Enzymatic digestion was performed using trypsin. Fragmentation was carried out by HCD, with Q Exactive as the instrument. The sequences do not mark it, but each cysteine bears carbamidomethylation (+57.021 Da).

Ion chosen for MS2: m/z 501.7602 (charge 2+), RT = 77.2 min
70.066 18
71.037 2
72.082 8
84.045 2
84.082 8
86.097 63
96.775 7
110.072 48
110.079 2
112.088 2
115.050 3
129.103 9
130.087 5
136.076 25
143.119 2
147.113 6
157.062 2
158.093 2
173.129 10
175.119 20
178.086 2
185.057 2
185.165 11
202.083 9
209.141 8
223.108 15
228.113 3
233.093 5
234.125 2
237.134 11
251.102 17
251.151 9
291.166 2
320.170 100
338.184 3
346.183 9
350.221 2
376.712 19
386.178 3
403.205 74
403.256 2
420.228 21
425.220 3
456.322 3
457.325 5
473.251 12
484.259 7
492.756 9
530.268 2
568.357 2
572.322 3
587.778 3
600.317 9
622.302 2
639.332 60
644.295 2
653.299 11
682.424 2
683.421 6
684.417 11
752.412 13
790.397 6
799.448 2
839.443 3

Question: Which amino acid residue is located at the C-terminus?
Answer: Arginine, written R.

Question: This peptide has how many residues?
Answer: 9 residues.

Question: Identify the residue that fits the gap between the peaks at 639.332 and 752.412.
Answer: The difference is 113.080, which corresponds to leucine or isoleucine (L/I), residue mass 113.084.

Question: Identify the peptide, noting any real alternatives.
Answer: YSIHVGGNR (0.98)

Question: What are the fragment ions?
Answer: V immonium (72.08), L/I immonium (86.10), H immonium (110.07), R-NH3 immonium (112.09), GG internal (115.05), Y immonium (136.08), y1-NH3 (158.09), y1 (175.12), HV-CO internal (209.14), a2 (223.11), b2-H2O (233.09), HV internal (237.13), b2 (251.10), IH internal (251.15), y6^2 (320.17), SIH internal (338.18), y3 (346.18), IHV internal (350.22), y7^2 (376.71), y4-NH3 (386.18), y4 (403.21), y8^2 (420.23), precursor-H2O^2 (492.76), a5 (572.32), b5 (600.32), y6-NH3 (622.30), y6 (639.33), y7 (752.41), y8 (839.44)

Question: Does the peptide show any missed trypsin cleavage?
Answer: None present.

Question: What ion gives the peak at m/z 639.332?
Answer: m/z: 639.332 | Ion: y6 | Description: the last 6 residues (HVGGNR), charge 1+

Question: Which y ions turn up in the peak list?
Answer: y1, y3, y4, y6, y7 and y8.

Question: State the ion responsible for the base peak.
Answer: The peak at m/z 320.170 comes from y6^2, that is, the last 6 residues (HVGGNR), charge 2+.